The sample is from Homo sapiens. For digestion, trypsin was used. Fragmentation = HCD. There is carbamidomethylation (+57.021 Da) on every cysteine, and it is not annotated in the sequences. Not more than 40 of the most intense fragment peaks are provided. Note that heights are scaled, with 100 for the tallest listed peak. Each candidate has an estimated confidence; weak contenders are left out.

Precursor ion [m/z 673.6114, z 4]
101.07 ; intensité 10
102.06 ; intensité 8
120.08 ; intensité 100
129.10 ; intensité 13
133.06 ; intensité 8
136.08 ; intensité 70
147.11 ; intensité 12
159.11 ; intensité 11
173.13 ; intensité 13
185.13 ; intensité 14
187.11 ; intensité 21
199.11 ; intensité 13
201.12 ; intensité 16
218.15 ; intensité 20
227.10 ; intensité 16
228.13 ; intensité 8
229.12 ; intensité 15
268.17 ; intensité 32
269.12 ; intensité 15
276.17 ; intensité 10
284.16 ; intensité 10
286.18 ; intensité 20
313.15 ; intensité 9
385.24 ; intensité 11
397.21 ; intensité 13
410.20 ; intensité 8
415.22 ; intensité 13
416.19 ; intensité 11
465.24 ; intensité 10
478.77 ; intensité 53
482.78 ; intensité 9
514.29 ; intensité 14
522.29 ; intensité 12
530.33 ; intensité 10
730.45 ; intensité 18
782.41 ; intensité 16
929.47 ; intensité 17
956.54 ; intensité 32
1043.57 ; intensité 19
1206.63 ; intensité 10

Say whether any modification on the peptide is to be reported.
Nope.

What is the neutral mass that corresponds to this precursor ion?
That works out to 2690.416 Da: (m/z − 1.00728) × 4.

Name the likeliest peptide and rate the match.
VSVVEPGNFIAATSLYSPESIQAIAK
Confidence: 99%

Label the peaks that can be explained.
Q immonium = 101.07, E immonium = 102.06, F immonium = 120.08, y1-H2O = 129.10, Y immonium = 136.08, y1 = 147.11, a2 = 159.11, internal IA = 185.13, b2 = 187.11, internal EP-CO = 199.11, y2-NH3 = 201.12, y2 = 218.15, internal EP = 227.10, internal VE = 229.12, b3-H2O = 268.17, internal PGN = 269.12, b3 = 286.18, b4 = 385.24, internal SVVE = 415.22, internal PGNF = 416.19, y9²⁺ = 478.77, y10²⁺ = 522.29, y5 = 530.33, y7 = 730.45, b8 = 782.41, b9 = 929.47, y9 = 956.54, y10 = 1043.57, y11 = 1206.63

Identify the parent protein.
D-beta-hydroxybutyrate dehydrogenase, mitochondrial (BDH1, Q02338), residues 233 to 258.

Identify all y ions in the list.
y1, y2, y5, y7, y9, y10 and y11.

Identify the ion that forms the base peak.
The peak at m/z 120.08 is assigned to F immonium, which represents the immonium ion of phenylalanine.